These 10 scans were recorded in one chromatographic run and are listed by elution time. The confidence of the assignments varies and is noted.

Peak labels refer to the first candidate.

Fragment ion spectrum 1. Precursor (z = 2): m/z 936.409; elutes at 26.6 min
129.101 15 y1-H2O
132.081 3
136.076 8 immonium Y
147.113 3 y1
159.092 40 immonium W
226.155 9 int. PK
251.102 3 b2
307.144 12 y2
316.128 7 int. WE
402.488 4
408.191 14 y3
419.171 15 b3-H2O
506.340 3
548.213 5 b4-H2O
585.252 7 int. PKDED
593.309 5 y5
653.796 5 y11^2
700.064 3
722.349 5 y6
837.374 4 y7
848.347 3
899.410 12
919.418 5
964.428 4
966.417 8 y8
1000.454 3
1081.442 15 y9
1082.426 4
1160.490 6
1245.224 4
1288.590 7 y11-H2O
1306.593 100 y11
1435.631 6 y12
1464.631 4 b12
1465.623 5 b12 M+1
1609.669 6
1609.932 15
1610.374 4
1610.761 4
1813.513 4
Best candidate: YSWEPKDEDEGKTC(+57.02)K
Confidence: confident, 99%
Elemental formula: C80H118N20O30S
Explained intensity: 77%
Backbone bonds with an ion: 11 of 14
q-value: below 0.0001
Protein match: Large ribosomal subunit protein uL22 (G4VMA5)

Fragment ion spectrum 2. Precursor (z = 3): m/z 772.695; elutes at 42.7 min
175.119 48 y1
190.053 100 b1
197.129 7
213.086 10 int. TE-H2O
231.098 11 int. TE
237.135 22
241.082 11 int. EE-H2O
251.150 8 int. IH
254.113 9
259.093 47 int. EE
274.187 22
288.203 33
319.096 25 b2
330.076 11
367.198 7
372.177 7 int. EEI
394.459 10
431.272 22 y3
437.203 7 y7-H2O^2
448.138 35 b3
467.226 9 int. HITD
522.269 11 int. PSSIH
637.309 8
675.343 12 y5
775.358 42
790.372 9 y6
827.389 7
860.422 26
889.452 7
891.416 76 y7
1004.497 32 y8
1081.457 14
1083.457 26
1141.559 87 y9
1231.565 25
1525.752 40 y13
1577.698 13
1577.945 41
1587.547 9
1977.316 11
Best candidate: (+42.01)-M(+15.99)EEITEPSSIHITDEDQKR
Confidence: confident, 99%
Elemental formula: C95H154N26O39S
Explained intensity: 63%
Backbone bonds with an ion: 11 of 18
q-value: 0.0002

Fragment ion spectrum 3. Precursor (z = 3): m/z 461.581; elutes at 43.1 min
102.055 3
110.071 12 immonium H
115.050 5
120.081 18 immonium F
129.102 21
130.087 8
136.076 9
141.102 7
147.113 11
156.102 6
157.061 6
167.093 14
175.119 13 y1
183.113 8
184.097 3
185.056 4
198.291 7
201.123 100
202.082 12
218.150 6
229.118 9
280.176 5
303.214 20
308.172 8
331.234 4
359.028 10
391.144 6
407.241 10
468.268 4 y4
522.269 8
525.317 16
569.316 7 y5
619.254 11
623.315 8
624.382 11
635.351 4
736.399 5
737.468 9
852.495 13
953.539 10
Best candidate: TAHFPLFTGVHR
Confidence: likely, 80%

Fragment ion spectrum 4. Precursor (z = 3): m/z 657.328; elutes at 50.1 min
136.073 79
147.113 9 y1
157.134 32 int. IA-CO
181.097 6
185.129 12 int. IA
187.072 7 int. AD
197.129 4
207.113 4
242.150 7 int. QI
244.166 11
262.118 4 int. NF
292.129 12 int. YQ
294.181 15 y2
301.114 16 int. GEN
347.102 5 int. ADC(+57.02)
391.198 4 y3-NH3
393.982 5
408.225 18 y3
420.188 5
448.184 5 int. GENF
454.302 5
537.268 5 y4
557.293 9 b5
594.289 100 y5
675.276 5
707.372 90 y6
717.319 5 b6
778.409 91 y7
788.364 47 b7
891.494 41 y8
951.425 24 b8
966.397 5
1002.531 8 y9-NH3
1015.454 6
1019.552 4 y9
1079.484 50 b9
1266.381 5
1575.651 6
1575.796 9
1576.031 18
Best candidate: IKEADC(+57.02)AYQIAIGENFK
Confidence: confident, 99%
Elemental formula: C87H136N22O28S
Explained intensity: 78%
Backbone bonds with an ion: 12 of 16
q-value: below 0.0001
Protein match: F-actin-capping protein subunit alpha (G4LVU9)

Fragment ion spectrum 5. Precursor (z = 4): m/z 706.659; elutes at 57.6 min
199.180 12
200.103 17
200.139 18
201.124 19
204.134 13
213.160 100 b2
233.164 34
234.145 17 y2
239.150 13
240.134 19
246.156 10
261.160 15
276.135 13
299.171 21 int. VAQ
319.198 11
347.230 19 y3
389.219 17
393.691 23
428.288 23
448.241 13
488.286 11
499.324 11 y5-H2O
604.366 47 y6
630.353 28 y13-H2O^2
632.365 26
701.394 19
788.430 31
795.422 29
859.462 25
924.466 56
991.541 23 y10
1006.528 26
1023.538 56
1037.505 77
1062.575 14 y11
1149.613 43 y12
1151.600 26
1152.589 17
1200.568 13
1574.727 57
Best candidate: VIVAQKPILNLELDKSASSNVSGILSK
Confidence: probable, 90%
Elemental formula: C125H219N33O40
Explained intensity: 30%
Backbone bonds with an ion: 7 of 26
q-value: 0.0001
Protein match: Titin (A0A5K4F423)
Another precursor seems to contribute: LFQVEYAIEATK (2+, m/z 706.38): 261.160 -> b2, 319.198 -> y3, 389.219 -> b3, 448.241 -> y4, 488.286 -> b4, 632.365 -> y6, 795.422 -> y7, 924.466 -> y8, 1023.538 -> y9, 1151.600 -> y10

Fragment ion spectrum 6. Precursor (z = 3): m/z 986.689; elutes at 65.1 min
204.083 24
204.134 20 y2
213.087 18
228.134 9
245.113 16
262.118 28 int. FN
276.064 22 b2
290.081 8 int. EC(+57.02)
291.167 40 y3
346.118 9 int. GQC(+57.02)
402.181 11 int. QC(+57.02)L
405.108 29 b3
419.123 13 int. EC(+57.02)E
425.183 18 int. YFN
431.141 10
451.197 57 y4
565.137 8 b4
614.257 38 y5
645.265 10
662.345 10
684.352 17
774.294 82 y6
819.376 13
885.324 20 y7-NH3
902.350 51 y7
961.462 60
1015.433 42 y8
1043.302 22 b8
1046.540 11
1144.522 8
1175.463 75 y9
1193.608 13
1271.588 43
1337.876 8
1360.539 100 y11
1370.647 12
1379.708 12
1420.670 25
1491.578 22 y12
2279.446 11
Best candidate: C(+57.02)DEC(+57.02)EEGYFNYMGQC(+57.02)LQC(+57.02)YC(+57.02)SGK
Confidence: confident, 99%
Elemental formula: C120H172N32O44S6
Explained intensity: 68%
Backbone bonds with an ion: 14 of 22
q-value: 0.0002

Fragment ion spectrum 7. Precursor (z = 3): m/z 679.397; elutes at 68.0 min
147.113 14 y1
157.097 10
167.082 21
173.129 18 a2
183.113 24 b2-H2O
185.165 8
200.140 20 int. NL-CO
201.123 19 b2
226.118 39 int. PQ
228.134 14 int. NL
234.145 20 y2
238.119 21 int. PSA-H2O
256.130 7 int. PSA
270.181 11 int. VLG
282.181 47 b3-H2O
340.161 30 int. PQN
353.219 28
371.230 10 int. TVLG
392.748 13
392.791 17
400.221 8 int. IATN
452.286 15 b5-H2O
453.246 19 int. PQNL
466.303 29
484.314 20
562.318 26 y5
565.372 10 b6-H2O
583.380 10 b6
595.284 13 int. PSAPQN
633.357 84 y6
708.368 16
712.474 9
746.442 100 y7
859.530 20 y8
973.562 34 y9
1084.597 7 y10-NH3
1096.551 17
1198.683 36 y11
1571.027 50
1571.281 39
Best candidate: VTVLGLPSAPQNLIATNLSK
Confidence: confident, 99%
Elemental formula: C91H158N24O28
Explained intensity: 71%
Backbone bonds with an ion: 10 of 19
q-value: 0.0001
Protein match: Titin (A0A5K4F423)

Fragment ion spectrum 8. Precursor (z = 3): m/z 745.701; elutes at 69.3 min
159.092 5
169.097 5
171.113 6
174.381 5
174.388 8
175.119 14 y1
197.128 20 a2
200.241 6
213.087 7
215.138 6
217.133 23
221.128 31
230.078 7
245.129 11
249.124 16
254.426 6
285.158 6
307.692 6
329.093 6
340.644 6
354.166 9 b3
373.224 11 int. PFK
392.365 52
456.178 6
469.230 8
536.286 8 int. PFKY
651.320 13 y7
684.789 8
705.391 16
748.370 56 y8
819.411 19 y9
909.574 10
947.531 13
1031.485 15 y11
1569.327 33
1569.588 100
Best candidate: (-17.03)-QIEAPFPFKYPDAPGGAAYGR
Confidence: probable, 90%
Elemental formula: C106H147N25O29
Explained intensity: 29%
Backbone bonds with an ion: 6 of 20
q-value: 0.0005
Protein match: NADH dehydrogenase [ubiquinone] 1 beta subcomplex subunit 9 (G4VNA0)

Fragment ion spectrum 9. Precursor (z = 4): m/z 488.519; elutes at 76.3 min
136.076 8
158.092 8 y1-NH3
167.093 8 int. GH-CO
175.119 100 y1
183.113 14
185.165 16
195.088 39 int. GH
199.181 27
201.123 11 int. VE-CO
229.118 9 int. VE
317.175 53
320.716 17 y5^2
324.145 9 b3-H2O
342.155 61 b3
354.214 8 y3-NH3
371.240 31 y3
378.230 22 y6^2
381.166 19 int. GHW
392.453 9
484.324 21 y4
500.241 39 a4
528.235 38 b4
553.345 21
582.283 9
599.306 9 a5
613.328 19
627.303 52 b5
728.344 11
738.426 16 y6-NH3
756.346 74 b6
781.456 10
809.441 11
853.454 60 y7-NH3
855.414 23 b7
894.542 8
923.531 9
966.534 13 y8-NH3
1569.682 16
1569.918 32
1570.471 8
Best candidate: FGHWVEVLIDDRLPVR
Confidence: confident, 99%
Elemental formula: C91H139N25O23
Explained intensity: 71%
Backbone bonds with an ion: 10 of 15
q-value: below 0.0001

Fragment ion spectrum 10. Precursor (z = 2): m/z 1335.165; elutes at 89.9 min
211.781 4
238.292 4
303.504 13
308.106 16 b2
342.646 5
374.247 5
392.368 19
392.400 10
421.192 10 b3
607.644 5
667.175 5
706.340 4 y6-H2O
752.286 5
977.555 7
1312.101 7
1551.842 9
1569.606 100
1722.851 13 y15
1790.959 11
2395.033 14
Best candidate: FC(+57.02)ILVEGQPDIEFNLLGDISDFK
Confidence: possible, 60%

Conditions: This sample is of Schistosoma mansoni origin. The study maps the proteins of the esophagus and gut of adult Schistosoma mansoni to find vaccine candidates targeted by protective immunity. Dissected esophageal fragments and male heads were compared by shotgun proteomics with the posterior third of the male body, used as a reference proteome for relative quantification. Sample conditions: material: esophageal fragment; time: adult, 45 days after mouse infection. Digested with trypsin.